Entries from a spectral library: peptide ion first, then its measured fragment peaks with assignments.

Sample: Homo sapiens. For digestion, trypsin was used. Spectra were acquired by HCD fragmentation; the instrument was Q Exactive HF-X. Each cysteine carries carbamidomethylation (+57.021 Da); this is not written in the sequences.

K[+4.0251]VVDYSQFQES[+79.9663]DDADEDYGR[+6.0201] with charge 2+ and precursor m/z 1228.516
204.202 2 a2
214.186 2 b2-H2O
216.098 2 int. SQ
232.197 3 b2
238.161 10 y2
251.171 2
300.354 4
303.272 2 a3
313.255 5 b3-H2O
314.172 2 int. VVD
331.265 10 b3
378.168 3 int. VDY
400.289 6
401.225 44 y3
418.296 2 a4
428.282 4 b4-H2O
429.273 2
446.292 22 b4
465.199 2 int. VDYS
494.193 2 int. DYSQ
516.252 9 y4
581.362 3 a5
609.354 11 b5
627.288 3 y5-H2O
641.260 2
645.295 24 y5
668.398 2 a6
678.378 2 b6-H2O
696.389 6 b6
713.418 2
760.320 8 y6
806.445 2 b7-H2O
807.432 3
824.451 10 b7
831.359 26 y7
943.524 2 a8
946.386 19 y8
953.512 2 b8-H2O
971.517 11 b8
988.559 2
1061.413 7 y9
1062.437 3
1064.443 2
1082.555 2 b9-NH3
1099.578 9 b9
1130.428 11 y10-H3PO4
1131.415 5
1162.018 3
1170.533 12
1171.018 27
1179.533 100 parent-H3PO4^2
1188.534 5
1219.517 2 parent-H2O^2
1220.012 7 parent-NH3^2
1220.489 4
1241.467 6
1259.478 20 y11-H3PO4
1297.644 3 b11-H3PO4
1352.516 2
1357.468 2 y11
1369.531 5
1370.516 15
1387.535 9 y12-H3PO4
1412.675 5 b12-H3PO4
1467.514 3 y12-H2O
1468.490 6 y12-NH3
1510.665 3
1527.703 5 b13-H3PO4
1528.683 5
1534.608 22 y13-H3PO4
1626.674 2
1632.583 8 y13
1645.658 7
1646.625 4
1647.655 2
1662.660 5 y14-H3PO4
1696.714 2 b14
1713.777 6 b15-H3PO4
1714.756 5
1731.712 3
1732.685 2
1743.649 4
1749.702 20 y15-H3PO4
1752.716 2
1847.698 5 y15
1848.656 5
1849.705 2
1895.751 2
1912.768 18 y16-H3PO4
1915.802 3
1957.847 5 b17-H3PO4
2010.770 6
2011.744 6
2027.791 10 y17-H3PO4
2029.765 5
2055.792 2 b17
2125.773 3 y17
2126.806 8
2127.848 5
2225.910 2 y19-H3PO4
Assignment confidence: secure

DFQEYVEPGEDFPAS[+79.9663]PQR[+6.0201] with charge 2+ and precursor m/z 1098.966
229.118 2 int. VE
235.108 14 a2
235.145 3 int. YV-CO
240.099 3 int. QE-H2O
241.083 2
258.109 21 int. QE
263.103 9 b2
263.138 3 int. YV
276.136 6 int. FQ
280.129 4
293.114 4 int. EY
300.359 4
315.167 4
355.204 2
370.107 3
373.152 4 b3-H2O
374.172 3
376.248 2
391.162 17 b3
392.177 6
404.148 5
405.177 4 int. FQE
406.251 35 y3
408.144 2
421.172 10 int. QEY
429.166 2
433.173 2
445.211 2
455.198 5
475.276 3 y4-H3PO4
483.193 5
489.200 3 int. EDFP
492.210 3 a4
500.201 4
502.197 4 b4-H2O
503.208 5
507.210 3
509.209 3
510.198 2
519.178 2
520.205 38 b4
555.234 3
573.250 2 y4
596.270 2
612.346 4
618.246 4
619.270 3
638.252 5
643.365 21 y6-H3PO4
643.783 2 y11^2
649.258 2
654.285 2
655.275 8 a5
665.261 4 b5-H2O
666.249 3
683.269 17 b5
737.323 3
741.339 19 y6
747.293 2
764.322 4 b6-H2O
782.339 11 b6
783.331 7
790.431 20 y7-H3PO4
812.322 2
888.411 19 y7
905.458 5 y8-H3PO4
911.380 6 b7
952.437 2
952.919 4
1002.450 2
1003.441 5 y8
1030.486 2
1034.502 3 y9-H3PO4
1091.521 7 y10-H3PO4
1109.528 2
1132.507 2
1170.565 5
1187.562 2
1188.578 100 y11-H3PO4
1188.815 2
1206.589 9
1268.540 7 y11-H2O
1281.584 2
1285.552 2
1286.554 60 y11
1299.608 16
1317.621 22 y12-H3PO4
1335.615 2
1380.608 2
1397.584 18 y12-H2O
1415.609 3 y12
1416.679 18 y13-H3PO4
1418.660 3
1434.706 2
1514.666 10 y13
1579.755 10 y14-H3PO4
1581.731 2
1677.729 5 y14
1691.769 2
1708.790 4 y15-H3PO4
Assignment confidence: secure

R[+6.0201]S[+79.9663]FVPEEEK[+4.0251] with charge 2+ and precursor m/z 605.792
209.104 4
216.098 10
217.080 1
220.160 2
227.103 5 int. PE
232.149 2 b2-H3PO4
241.082 2 int. EE-H2O
244.159 5
248.190 2
250.160 2
259.093 3 int. EE
261.166 2
262.170 19 y2-H2O
266.150 4
279.173 2
280.181 15 y2
299.135 3
300.335 2
300.369 2
311.138 2
317.148 3
318.147 2
324.155 2
330.127 7 b2
332.685 3
337.157 2 b5^2
356.146 7 int. PEE
379.221 5 b3-H3PO4
390.205 1
391.214 10 y3-H2O
404.276 1
409.224 6 y3
422.217 2
438.288 2
450.294 9
477.268 3
478.289 16 b4-H3PO4
485.188 5 int. PEEE
496.299 2
497.343 4
506.273 3
507.260 1
507.802 2
508.255 1
523.246 2
531.246 1
534.613 2
534.774 2
538.265 2 y4
540.281 2
540.615 4
540.947 3
547.797 5
548.276 11
549.270 2
552.783 3
556.300 9
556.804 100 parent-H3PO4^2
565.299 3
565.809 21
576.265 25 b4
588.325 2
596.780 2 parent-H2O^2
597.278 3 parent-NH3^2
599.302 2
610.323 2
610.427 10
617.311 4 y5-H2O
634.895 2
635.318 24 y5
641.847 2
676.388 3
699.919 1
700.421 2
704.383 15 b6-H3PO4
721.363 2
722.389 3
734.388 3 y6
750.433 2
799.916 2
802.356 8 b6
805.429 7
806.562 8
816.399 2
833.426 23 b7-H3PO4
851.438 4
875.573 7
876.576 9
881.456 3 y7
903.392 2
931.401 10 b7
934.470 7
944.453 2
950.475 2 y8-H3PO4
961.452 2
962.468 20 b8-H3PO4
979.489 3
980.479 6
1032.449 2 a8
1060.438 4 b8
Assignment confidence: secure

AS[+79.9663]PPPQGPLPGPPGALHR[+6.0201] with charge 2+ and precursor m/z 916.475
209.627 2
210.124 17
226.120 1 int. PQ
238.119 18 b3-H3PO4
248.192 1
264.135 2
266.115 1
292.131 3
300.333 1
300.370 2
303.215 2
307.177 3
318.198 5 y2
323.173 3 int. PPQ
335.172 4 b4-H3PO4
341.107 1
348.204 2
378.217 1
380.195 2 int. PPQG
420.227 3 int. PPPQ
431.282 1 y3
432.226 1 b5-H3PO4
447.272 3
448.269 1
449.258 1
454.264 2 y9^2
477.252 2
493.279 1 int. PQGPL
510.304 3
517.243 3
543.257 3
559.338 1 y5
560.282 10 b6-H3PO4
574.264 4
581.237 1
587.845 2 y12^2
590.332 6 int. PPQGPL
611.320 1
617.308 11 b7-H3PO4
640.787 1
656.399 2 y6
659.386 1
687.386 3
700.400 13 y14^2
714.354 1 b8-H3PO4
727.393 1
739.914 2
747.355 2
748.926 53 y15^2
749.586 1
753.447 9 y7
756.408 2
772.421 3
784.412 2
788.448 6
788.947 8 y16-NH3^2
797.454 100 y16^2
797.816 1
799.444 2
803.432 1
810.463 4 y8
819.446 1
827.443 12 b9-H3PO4
829.438 1
831.419 1
831.952 2
832.478 2
836.957 3
841.430 1
845.959 17
850.960 1
858.470 3
858.968 5
859.481 6
867.482 64 parent-H3PO4^2
876.474 1
881.446 1
890.495 2 y9-NH3
906.517 1
907.523 47 y9
981.517 3 b11-H3PO4
1018.595 2
1019.606 11
1020.594 7 y10
1117.660 27 y11
1174.683 28 y12
1276.674 1
1285.720 3 y13-NH3
1302.734 4 y13
1316.716 1
1399.796 38 y14
1413.756 1
1414.778 2
1465.847 2
1478.838 2
1479.829 3 y15-NH3
1496.848 72 y15
1511.839 1
1553.831 2 b17-H3PO4
1554.819 3
Assignment confidence: secure